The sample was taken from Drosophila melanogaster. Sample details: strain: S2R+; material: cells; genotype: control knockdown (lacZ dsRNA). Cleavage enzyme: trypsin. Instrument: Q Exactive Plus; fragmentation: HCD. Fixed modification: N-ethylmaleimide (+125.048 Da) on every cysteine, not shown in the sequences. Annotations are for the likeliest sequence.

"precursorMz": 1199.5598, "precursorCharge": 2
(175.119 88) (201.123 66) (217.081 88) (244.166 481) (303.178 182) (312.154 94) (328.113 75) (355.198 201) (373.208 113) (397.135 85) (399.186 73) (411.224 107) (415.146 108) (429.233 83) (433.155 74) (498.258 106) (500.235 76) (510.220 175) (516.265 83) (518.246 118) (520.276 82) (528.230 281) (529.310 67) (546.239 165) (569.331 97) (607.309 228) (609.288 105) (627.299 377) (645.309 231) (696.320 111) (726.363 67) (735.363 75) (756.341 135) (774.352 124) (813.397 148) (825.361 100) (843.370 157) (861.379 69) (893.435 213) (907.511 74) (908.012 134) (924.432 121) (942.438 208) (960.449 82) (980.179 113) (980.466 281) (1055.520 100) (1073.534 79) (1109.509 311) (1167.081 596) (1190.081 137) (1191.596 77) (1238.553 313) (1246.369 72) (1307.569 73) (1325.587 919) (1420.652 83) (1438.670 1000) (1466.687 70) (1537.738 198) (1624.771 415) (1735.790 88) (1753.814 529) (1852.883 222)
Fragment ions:
y13	1438.670
y12	1325.587
y16	1753.814
y2	244.166
y15	1624.771
b6-18	627.299
y11	1238.553
y10	1109.509
b5-18	528.230
y9	980.466
b6	645.309
y5	607.309
y17	1852.883
y8	893.435
b9-18	942.438
y3-18	355.198
y14	1537.738
b5	546.239
b8-18	843.370
b7-18	756.341
b7	774.352
a5	518.246
y3	373.208
b4-18	415.146
b10-18	1055.520
b2	217.081
y16-18	1735.790
internal ESLV	429.233
y13-18	1420.652
y4	520.276
b9	960.449
b10	1073.534
y6	735.363
b3-18	328.113
b4	433.155
y12-18	1307.569
b8	861.379
internal SL	201.123
Best match: ESESLVESVLSEESGTQSFEPK - almost certain
Chemical formula: C101H160N24O43
Theoretical neutral mass: 2397.1071 Da
Error: -0.9 ppm
Matched intensity: 73%
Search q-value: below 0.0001
Observed mass: 2397.105 Da
Residues whose order the peaks leave open: E1-S2, E3-S4, G15-T16, P21-K22